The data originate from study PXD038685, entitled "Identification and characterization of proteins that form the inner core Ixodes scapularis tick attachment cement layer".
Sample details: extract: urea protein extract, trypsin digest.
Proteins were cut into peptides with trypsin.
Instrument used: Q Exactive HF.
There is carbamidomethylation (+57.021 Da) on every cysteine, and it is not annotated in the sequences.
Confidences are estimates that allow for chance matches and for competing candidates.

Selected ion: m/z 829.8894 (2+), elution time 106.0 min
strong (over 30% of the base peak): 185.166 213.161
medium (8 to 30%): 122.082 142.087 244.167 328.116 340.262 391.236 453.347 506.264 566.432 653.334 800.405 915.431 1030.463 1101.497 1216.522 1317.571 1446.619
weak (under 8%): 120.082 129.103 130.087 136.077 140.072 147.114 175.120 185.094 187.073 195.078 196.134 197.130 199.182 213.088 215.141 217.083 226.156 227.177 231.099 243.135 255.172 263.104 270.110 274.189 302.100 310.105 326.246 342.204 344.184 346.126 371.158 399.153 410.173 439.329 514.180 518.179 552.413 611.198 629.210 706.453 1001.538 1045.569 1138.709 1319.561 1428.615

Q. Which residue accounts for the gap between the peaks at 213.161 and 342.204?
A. Spacing 129.043 -> glutamate (E), residue mass 129.043.

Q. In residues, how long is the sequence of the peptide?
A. 14 residues long.

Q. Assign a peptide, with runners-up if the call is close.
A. VIETDADDFFDFPK, high

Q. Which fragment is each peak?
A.
120.082: immonium F
129.103: y1-H2O
130.087: y1-NH3
147.114: y1
185.166: a2
187.073: internal DA
213.088: internal ET-H2O
213.161: b2
215.141: internal IE-CO
217.083: internal TD
226.156: y2-H2O
231.099: internal ET
243.135: internal IE
244.167: y2
263.104: internal DF
302.100: internal DAD
328.116: internal ETD-H2O
342.204: b3
344.184: internal IET
346.126: internal ETD
391.236: y3
410.173: internal DFF
506.264: y4
653.334: y5
800.405: y6
915.431: y7
1030.463: y8
1101.497: y9
1216.522: y10
1317.571: y11
1428.615: y12-H2O
1446.619: y12